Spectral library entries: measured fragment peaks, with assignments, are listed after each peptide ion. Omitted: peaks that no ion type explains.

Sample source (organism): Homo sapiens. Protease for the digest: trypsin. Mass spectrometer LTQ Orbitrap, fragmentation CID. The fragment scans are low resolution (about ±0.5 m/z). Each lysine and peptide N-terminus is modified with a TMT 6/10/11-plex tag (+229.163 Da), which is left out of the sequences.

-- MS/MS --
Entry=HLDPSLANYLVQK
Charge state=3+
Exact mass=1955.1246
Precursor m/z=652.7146
# Product m/z  Relative  label
376.23  0.20  y(1)
377.24  0.04  y(1) 13C
487.23  0.03  y(2)-NH3
504.26  0.41  y(2)
505.27  0.15  y(2) 13C
539.59  0.10  b(8)++
595.25  0.03  b(3)
603.41  0.27  y(3)
604.57  0.11  y(3) 13C
621.11  0.59  b(9)++
677.75  0.71  b(10)++
716.41  0.11  y(4)
717.49  0.06  y(4) 13C
727.30  1.00  b(11)++
791.40  0.45  b(12)++
879.48  0.02  y(5)
963.45  0.02  b(7)
Confidence in the match: 0.99

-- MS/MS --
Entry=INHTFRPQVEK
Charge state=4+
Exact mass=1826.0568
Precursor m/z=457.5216
# Product m/z  Relative  label
297.82  0.22  b(3)++
348.31  0.29  b(4)++
453.05  0.99  parent-H2O++++
567.02  1.00  y(7)++
617.63  0.97  y(8)++
Confidence in the match: 0.95

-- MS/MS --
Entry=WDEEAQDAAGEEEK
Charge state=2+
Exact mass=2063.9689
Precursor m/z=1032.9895
# Product m/z  Relative  label
376.36  0.22  y(1)
531.35  0.31  b(2)
532.20  0.10  b(2) 13C
660.51  0.18  b(3)
789.35  0.14  b(4)
820.31  0.31  y(5)
821.29  0.10  y(5) 13C
860.37  0.13  b(5)
891.20  0.21  y(6)
962.44  1.00  y(7)
963.54  0.59  y(7) 13C
988.38  0.20  b(6)
1077.38  0.13  y(8)
1103.35  0.34  b(7)
1245.65  0.11  b(9)
1276.51  0.20  y(10)
1302.64  0.10  b(10)
1431.68  0.27  b(11)
1534.53  0.16  y(12)
Confidence in the match: 0.99